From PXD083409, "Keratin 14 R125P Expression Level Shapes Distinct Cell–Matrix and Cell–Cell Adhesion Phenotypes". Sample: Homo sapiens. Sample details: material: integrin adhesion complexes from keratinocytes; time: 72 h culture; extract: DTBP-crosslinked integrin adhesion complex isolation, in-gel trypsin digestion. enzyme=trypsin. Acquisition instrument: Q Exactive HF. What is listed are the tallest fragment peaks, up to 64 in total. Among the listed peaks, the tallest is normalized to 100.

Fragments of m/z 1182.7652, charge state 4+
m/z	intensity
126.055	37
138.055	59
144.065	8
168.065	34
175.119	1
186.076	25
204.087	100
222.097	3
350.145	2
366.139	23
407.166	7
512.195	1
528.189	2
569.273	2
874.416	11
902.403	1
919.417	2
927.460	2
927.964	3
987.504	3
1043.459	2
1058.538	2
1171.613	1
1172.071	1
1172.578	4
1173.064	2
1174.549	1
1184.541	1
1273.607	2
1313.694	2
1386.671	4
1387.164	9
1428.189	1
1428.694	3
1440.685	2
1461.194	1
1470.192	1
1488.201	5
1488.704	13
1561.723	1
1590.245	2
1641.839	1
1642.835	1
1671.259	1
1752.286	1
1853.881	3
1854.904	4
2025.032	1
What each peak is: 175.119 (y1+ +R), 569.273 (y5+), 874.416 (y8+ +PAH), 987.504 (y9+ +L), 1058.538 (y10+ +A), 1171.613 (y11+ +L), 1313.694 (y13+ +AA), 1641.839 (y16+ +NVD), 927.460 (y18++ +PD), 1172.071 (y23++), 919.417 (b9+), 138.055 (HexNAc fragment oxonium), 144.065 (HexNAc fragment oxonium), 168.065 (HexNAc-2H2O oxonium), 186.076 (HexNAc-H2O oxonium), 204.087 (HexNAc oxonium), 366.139 (HexHexNAc oxonium), 512.195 (HexHexNAcFuc oxonium), 528.189 (Hex2HexNAc oxonium), 1386.671 (Y0++), 1488.201 (Y1++), 927.964 (y18++ iso1), 1387.164 (Y0++ iso1), 1488.704 (Y1++ iso1), 1642.835 (y16+ iso1)
Top hit: NISDGFDGIPDNVDAALALPAHSYSGR with an N-glycan of about 1956 Da, composition not settled
Conf.: high